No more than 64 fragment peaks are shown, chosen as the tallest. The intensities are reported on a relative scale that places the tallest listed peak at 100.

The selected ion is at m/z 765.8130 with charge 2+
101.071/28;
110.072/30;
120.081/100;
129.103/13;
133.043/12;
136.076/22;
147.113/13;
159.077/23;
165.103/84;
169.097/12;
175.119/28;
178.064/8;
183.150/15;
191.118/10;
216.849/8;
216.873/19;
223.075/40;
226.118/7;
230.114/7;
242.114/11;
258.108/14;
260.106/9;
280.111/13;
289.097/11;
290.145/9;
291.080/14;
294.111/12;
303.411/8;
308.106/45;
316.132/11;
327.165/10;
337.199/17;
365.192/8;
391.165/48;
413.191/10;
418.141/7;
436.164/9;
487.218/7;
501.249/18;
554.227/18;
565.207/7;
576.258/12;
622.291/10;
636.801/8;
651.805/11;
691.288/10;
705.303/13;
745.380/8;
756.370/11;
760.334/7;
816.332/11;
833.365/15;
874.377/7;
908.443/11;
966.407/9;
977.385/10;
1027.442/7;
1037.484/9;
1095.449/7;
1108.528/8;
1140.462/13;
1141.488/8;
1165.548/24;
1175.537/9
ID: FC(+57.02)QEFQHYPAM(+15.99)G [secure, 99%]
Calculated monoisotopic mass: 1529.6068 Da; Bond coverage: 8 of 11; Observed mass: 1529.611 Da; Peptide ends: one end was not made by the enzyme; Stretches of unproven order: F1-C2, F5-Q6, M11-G12
Ion assignments: 101.071 Imm-Q, 110.072 Imm-H, 120.081 Imm-F, 133.043 Imm-C(cam), 136.076 Imm-Y, 159.077 y2-64, 223.075 y2, 230.114 y3-64, 280.111 a2, 294.111 y3, 308.106 b2, 316.132 int PAM(+15.99), 327.165 y4-64, 391.165 y4, 413.191 int FQH, 418.141 int C(+57.02)QE, 436.164 b3, 554.227 y5, 565.207 b4, 576.258 int FQHY, 691.288 y6, 966.407 y8, 977.385 b7, 1095.449 y9, 1140.462 b8

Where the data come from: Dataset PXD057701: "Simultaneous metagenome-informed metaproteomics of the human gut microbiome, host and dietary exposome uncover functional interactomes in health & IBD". Organisms in this study: Homo sapiens and Mus musculus. Proteolytic enzyme: trypsin. Frag. method: HCD.